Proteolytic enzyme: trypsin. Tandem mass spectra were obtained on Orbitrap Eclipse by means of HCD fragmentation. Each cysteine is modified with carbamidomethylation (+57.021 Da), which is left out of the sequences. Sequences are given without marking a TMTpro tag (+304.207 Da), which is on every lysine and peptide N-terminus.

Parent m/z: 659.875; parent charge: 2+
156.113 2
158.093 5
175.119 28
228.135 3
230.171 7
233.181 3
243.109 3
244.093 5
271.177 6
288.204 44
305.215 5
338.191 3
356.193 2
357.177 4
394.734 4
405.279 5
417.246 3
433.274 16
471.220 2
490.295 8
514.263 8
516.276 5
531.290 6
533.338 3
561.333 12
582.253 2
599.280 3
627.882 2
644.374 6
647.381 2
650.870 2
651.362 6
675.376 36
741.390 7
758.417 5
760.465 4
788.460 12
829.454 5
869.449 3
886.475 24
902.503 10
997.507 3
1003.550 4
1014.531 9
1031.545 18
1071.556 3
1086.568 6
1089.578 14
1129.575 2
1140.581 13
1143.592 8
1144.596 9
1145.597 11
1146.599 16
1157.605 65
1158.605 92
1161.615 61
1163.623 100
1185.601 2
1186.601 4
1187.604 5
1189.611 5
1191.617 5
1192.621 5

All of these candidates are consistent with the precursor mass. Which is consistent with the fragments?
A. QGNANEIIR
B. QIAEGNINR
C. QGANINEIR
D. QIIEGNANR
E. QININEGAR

Option C: QGANINEIR.

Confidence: 99%
Peak assignments: 158.093 is y1-NH3, 175.119 is y1, 243.109 is int. GAN, 271.177 is y2-NH3, 288.204 is y2, 305.215 is tag ion, 356.193 is int. GANI, 357.177 is int. INE, 405.279 is a1, 417.246 is y3, 433.274 is b1, 471.220 is int. NINE, 490.295 is b2, 514.263 is y4-NH3, 531.290 is y4, 533.338 is a3, 561.333 is b3, 644.374 is y5, 647.381 is a4, 650.870 is parent-H2O++, 651.362 is parent-NH3++, 675.376 is b4, 741.390 is y6-NH3, 758.417 is y6, 760.465 is a5, 788.460 is b5, 829.454 is y7, 869.449 is y8-NH3, 886.475 is y8, 902.503 is b6, 1003.550 is a7, 1031.545 is b7